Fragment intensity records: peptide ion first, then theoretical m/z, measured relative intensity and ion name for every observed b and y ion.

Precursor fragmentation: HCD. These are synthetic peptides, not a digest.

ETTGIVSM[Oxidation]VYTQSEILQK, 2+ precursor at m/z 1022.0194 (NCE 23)
147.113 : 14 "y1"
275.171 : 36 "y2"
388.255 : 82 "y3"
389.167 : 14 "b4"
501.340 : 18 "y4"
502.251 : 46 "b5"
601.319 : 47 "b6"
630.382 : 8 "y5"
688.351 : 6 "b7"
717.414 : 41 "y6"
835.387 : 6 "b8"
845.473 : 22 "y7"
856.450 : 7 "y15^2"
906.974 : 27 "y16^2"
934.455 : 34 "b9"
946.520 : 54 "y8"
1097.518 : 17 "b10"
1109.584 : 81 "y9"
1198.566 : 7 "b11"
1208.652 : 35 "y10"
1355.688 : 22 "y11"
1442.720 : 100 "y12"
1541.788 : 54 "y13"
1655.783 : 7 "b15"

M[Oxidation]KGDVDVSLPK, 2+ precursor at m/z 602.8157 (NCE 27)
147.113 : 7 "y1"
244.166 : 100 "y2"
276.138 : 27 "b2"
333.159 : 4 "b3"
357.250 : 7 "y3"
381.179 : 1 "b7^2"
424.695 : 1 "b8^2"
444.282 : 9 "y4"
448.186 : 9 "b4"
529.298 : 9 "y10^2"
543.350 : 20 "y5"
547.254 : 5 "b5"
658.377 : 13 "y6"
662.281 : 14 "b6"
757.445 : 9 "y7"
761.350 : 6 "b7"
848.382 : 8 "b8"
872.472 : 9 "y8"
929.494 : 75 "y9"
961.466 : 40 "b9"
1057.589 : 6 "y10"

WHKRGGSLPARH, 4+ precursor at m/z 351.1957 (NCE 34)
156.077 : 38 "y1"
192.111 : 1 "y3^2"
240.638 : 47 "y4^2"
304.674 : 2 "b4^2"
308.172 : 7 "b8^3"
312.178 : 28 "y2"
324.146 : 15 "b2"
360.212 : 36 "y10^3"
361.696 : 1 "b6^2"
383.215 : 71 "y3"
405.212 : 7 "b7^2"
405.899 : 13 "y11^3"
461.754 : 4 "b8^2"
475.768 : 3 "y9^2"
480.268 : 100 "y4"
539.815 : 16 "y10^2"
608.342 : 1 "b4"
608.344 : 1 "y11^2"
722.385 : 1 "b6"
737.405 : 2 "y7"
794.427 : 2 "y8"
809.417 : 1 "b7"

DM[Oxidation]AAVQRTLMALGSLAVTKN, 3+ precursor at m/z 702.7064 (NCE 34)
133.061 : 48 "y1"
261.156 : 59 "y2"
263.070 : 100 "b2"
334.107 : 68 "b3"
362.203 : 66 "y3"
394.690 : 12 "b7^2"
405.144 : 39 "b4"
445.213 : 29 "b8^2"
461.272 : 34 "y4"
501.755 : 27 "b9^2"
504.212 : 9 "b5"
532.309 : 42 "y5"
567.276 : 40 "b10^2"
602.794 : 35 "b11^2"
645.393 : 10 "y6"
659.336 : 17 "b12^2"
687.847 : 8 "b13^2"
731.363 : 6 "b14^2"
732.425 : 16 "y7"
737.924 : 7 "y14^2"
789.446 : 79 "y8"
801.953 : 10 "y15^2"
851.488 : 21 "y16^2"
887.006 : 22 "y17^2"
889.420 : 11 "b8"
902.531 : 22 "y9"
922.525 : 36 "y18^2"
973.568 : 14 "y10"
1002.504 : 28 "b9"
1104.608 : 10 "y11"
1133.544 : 8 "b10"
1204.581 : 17 "b11"

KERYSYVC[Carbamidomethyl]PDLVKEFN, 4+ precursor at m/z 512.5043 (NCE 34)
133.061 : 61 "y1"
258.145 : 6 "b2"
280.129 : 9 "y2"
318.671 : 4 "y5^2"
414.206 : 22 "b6^2"
463.740 : 78 "b7^2"
471.227 : 3 "b11^3"
481.253 : 5 "y8^2"
537.267 : 54 "y4"
543.755 : 100 "b8^2"
636.335 : 53 "y5"
649.795 : 67 "b10^2"
692.334 : 7 "y11^2"
706.337 : 13 "b11^2"
749.419 : 17 "y6"
755.872 : 8 "b12^2"
827.405 : 20 "b6"
864.446 : 4 "y7"
926.473 : 34 "b7"
961.499 : 4 "y8"

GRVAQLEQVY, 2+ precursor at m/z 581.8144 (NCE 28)
182.081 : 29 "y1"
214.130 : 2 "b2"
256.651 : 1 "b5^2"
281.150 : 20 "y2"
313.193 : 6 "b6^2"
313.198 : 6 "b3"
377.714 : 22 "b7^2"
384.235 : 5 "b4"
409.208 : 3 "y3"
441.743 : 27 "b8^2"
491.277 : 14 "b9^2"
512.294 : 16 "b5"
538.251 : 1 "y4"
625.378 : 26 "b6"
651.335 : 1 "y5"
754.421 : 40 "b7"
850.430 : 1 "y7"
882.479 : 100 "b8"
981.548 : 29 "b9"